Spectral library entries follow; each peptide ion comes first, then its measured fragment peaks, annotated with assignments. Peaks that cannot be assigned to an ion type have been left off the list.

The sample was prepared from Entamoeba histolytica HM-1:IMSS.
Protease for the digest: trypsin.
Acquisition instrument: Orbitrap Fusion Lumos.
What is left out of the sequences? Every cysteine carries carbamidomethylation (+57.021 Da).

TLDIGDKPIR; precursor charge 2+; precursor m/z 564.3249
143.118 8 int IG-28
171.113 4 int IG
175.119 25 y1
187.144 100 a2
201.123 14 int LD-28
215.139 28 b2
229.118 7 int LD
312.155 3 b3-18
330.166 41 b3
343.203 9 y6^2
385.256 13 y3
399.745 19 y7^2
457.259 19 y8^2
513.350 43 y4
513.801 12 y9^2
628.378 7 y5
668.370 3 y6-17
685.398 54 y6
798.482 25 y7
896.486 4 y8-17
913.509 70 y8
Match probability: 99%

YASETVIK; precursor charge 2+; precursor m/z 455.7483
102.055 1 imm. E
129.102 10 y1-18
130.086 5 y1-17
136.076 100 imm. Y
147.113 10 y1
173.128 2 int TV-28
201.124 2 int TV
207.113 38 a2
217.082 2 int SE
235.108 11 b2
260.197 10 y2
300.119 5 int SET-18
318.130 6 int SET
359.266 3 y3
389.167 3 int ASET
417.197 5 int SETV
460.313 6 y4
589.359 3 y5
658.378 1 y6-18
676.386 29 y6
729.414 3 y7-18
747.423 21 y7
Match probability: 99%